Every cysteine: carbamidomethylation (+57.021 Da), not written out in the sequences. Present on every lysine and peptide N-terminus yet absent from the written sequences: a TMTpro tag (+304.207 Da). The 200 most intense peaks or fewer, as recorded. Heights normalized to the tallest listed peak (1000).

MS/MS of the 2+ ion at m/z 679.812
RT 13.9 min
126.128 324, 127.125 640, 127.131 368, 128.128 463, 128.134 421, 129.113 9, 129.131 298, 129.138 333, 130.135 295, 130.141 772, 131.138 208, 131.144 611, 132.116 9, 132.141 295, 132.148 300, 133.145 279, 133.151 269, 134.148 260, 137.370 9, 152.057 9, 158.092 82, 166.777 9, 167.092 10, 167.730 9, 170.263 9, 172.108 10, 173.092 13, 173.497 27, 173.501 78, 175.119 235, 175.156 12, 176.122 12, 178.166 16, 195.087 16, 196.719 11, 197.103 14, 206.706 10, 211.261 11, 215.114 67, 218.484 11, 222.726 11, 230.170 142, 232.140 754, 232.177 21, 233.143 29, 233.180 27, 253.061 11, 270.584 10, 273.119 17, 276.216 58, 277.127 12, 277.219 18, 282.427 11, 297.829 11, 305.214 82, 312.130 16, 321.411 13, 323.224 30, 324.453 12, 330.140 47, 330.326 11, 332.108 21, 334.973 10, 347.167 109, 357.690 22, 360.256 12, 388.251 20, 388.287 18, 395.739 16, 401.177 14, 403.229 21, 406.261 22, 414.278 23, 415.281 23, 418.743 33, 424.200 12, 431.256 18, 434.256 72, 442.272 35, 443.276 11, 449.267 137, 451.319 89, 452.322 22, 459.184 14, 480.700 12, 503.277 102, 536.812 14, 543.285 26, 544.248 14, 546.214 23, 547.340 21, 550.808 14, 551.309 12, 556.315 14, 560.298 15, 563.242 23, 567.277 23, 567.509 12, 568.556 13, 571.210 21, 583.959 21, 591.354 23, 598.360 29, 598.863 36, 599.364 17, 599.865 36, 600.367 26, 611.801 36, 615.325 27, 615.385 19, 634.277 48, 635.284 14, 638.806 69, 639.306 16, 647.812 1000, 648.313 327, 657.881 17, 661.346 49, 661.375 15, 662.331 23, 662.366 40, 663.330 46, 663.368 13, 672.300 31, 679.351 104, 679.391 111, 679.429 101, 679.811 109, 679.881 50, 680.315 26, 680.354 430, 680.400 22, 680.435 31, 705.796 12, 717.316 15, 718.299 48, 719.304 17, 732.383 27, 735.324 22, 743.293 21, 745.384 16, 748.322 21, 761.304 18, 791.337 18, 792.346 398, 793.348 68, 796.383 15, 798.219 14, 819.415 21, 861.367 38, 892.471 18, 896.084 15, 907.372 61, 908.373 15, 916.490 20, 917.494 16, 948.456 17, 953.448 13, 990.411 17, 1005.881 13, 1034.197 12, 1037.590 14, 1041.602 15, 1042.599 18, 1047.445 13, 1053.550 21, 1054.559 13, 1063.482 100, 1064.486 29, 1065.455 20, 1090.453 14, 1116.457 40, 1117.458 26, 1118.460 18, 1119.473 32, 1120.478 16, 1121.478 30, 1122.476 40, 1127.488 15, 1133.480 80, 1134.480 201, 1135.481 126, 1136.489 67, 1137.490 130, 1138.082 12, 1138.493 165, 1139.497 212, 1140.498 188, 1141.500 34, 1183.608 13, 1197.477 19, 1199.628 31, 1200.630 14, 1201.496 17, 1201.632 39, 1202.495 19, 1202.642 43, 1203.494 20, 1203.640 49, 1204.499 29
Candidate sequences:
- M(+15.99)DGTASEDGR [99%]
Modified residues: oxidation on M1
Elemental formula: C46[13C]7H88N14[15N]2O23S
Matched intensity: 67%
Cleavages seen: 8 of 9
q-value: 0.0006
From protein: CLIP-associating protein 2 (Clasp2, Q99JD4)
Location: 421-430
Organism: Rattus norvegicus
Fragment assignments:
- 126.128: tag reporter
- 127.125: tag reporter
- 127.131: tag reporter
- 128.128: tag reporter
- 128.134: tag reporter
- 129.113: imm R
- 129.131: tag reporter
- 129.138: tag reporter
- 130.135: tag reporter
- 130.141: tag reporter
- 131.138: tag reporter
- 131.144: tag reporter
- 132.141: tag reporter
- 132.148: tag reporter
- 133.145: tag reporter
- 133.151: tag reporter
- 134.148: tag reporter
- 158.092: y1-NH3
- 175.119: y1
- 176.122: y1 iso1
- 215.114: y2-NH3
- 232.140: y2
- 233.143: y2 iso1
- 273.119: y5-H2O^2
- 305.214: tag ion
- 330.140: y3-NH3
- 332.108: SED internal
- 347.167: y3
- 459.184: y4-NH3
- 503.277: b2-CH4SO
- 546.214: y5-NH3
- 560.298: b3-CH4SO
- 563.242: y5
- 567.277: b2
- 634.277: y6
- 635.284: y6 iso1
- 647.812: parent-CH4SO^2
- 648.313: parent-CH4SO^2 iso1
- 661.346: b4-CH4SO
- 679.811: parent^2
- 680.315: parent^2 iso1
- 717.316: y7-H2O
- 718.299: y7-NH3
- 719.304: y7-NH3 iso1
- 732.383: b5-CH4SO
- 735.324: y7
- 792.346: y8
- 793.348: y8 iso1
- 796.383: b5
- 819.415: b6-CH4SO
- 907.372: y9
- 908.373: y9 iso1
- 948.456: b7-CH4SO
- 1063.482: b8-CH4SO
- 1064.486: b8-CH4SO iso1
- 1127.488: b8

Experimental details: organism=Rattus norvegicus. Sample conditions: material: whole brain. Digested with trypsin. Instrument: Orbitrap Fusion; fragmentation: HCD.